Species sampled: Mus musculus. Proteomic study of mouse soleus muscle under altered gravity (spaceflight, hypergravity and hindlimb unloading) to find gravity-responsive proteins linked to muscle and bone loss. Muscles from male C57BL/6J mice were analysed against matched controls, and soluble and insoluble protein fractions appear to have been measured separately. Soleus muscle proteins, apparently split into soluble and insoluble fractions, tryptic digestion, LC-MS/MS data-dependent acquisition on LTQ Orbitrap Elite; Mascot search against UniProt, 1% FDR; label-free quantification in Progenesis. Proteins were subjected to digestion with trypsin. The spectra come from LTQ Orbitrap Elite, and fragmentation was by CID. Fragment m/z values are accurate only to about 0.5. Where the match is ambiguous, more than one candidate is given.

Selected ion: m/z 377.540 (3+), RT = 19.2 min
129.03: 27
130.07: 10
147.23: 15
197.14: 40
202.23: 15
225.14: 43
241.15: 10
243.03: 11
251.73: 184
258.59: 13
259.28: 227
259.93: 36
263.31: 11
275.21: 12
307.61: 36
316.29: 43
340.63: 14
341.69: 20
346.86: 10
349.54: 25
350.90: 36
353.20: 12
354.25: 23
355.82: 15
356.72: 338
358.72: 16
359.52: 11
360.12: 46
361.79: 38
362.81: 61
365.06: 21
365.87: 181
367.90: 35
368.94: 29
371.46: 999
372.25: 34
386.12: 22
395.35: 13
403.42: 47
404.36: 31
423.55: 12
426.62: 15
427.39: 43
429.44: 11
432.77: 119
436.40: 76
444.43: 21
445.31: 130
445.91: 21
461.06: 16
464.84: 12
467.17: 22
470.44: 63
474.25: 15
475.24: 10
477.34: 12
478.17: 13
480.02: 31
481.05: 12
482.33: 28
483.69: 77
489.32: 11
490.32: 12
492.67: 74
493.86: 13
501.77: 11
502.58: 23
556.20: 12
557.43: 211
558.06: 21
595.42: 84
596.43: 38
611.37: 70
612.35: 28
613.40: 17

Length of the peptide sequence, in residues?
A total of 9 residues.

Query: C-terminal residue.
Lysine, symbol K.

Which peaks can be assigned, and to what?
259.28 y4²⁺

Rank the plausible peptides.
#1 KELQDLEQK (99%)

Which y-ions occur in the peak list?
y4.

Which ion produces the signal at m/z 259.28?
The m/z 259.28 peak is y4²⁺, meaning the last 4 residues (LEQK), charge 2+.

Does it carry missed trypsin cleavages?
Total missed: 1 (after K1).

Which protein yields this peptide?
Gasdermin-A3 (Gsdma3, Q5Y4Y6), residues 304 to 312.